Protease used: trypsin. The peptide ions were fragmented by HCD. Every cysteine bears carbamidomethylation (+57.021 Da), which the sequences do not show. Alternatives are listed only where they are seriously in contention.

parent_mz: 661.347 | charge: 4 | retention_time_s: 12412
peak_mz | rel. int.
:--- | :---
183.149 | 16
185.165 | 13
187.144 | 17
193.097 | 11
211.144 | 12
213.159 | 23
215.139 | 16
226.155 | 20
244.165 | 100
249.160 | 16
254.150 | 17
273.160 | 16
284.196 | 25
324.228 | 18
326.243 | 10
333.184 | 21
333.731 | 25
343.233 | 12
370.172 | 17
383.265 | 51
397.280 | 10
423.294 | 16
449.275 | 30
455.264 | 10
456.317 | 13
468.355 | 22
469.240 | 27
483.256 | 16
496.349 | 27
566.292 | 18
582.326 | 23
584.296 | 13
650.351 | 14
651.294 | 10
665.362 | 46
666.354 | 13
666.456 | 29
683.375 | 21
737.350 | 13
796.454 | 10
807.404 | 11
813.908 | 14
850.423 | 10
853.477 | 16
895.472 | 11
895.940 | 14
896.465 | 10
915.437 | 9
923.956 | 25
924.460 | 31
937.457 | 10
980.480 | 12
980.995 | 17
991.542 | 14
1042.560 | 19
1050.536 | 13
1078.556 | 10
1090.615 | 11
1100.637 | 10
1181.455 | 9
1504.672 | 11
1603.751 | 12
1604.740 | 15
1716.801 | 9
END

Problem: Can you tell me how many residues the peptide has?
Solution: 24 amino acid residues.

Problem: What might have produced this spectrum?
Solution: VPGSQLTLGYMEEHGFTEPILVPK
Est. probability: 98%

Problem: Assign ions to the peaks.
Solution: 226.155 -> a3, 244.165 -> y2, 254.150 -> b3, 324.228 -> internal PIL, 326.243 -> internal ILV, 333.731 -> y6(2+), 343.233 -> y3, 370.172 -> internal PGSQ, 423.294 -> internal PILV, 456.317 -> y4, 469.240 -> b5, 483.256 -> internal PGSQL, 582.326 -> b6, 665.362 -> b7-H2O, 666.456 -> y6, 683.375 -> b7, 796.454 -> b8, 813.908 -> y14(2+), 853.477 -> b9, 915.437 -> b17-H2O(2+), 923.956 -> y16(2+), 924.460 -> y16(2+) isotope, 1078.556 -> y19-H2O(2+), 1100.637 -> y10

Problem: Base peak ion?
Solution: That peak, m/z 244.165, is y2: the last 2 residues (PK), charge 1+.

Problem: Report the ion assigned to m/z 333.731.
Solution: m/z 333.731 is assigned as y6(2+), that is, the last 6 residues (PILVPK), charge 2+.

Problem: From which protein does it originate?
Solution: Lysine-specific demethylase PHF2 (PHF2, O75151), residues 108 to 131.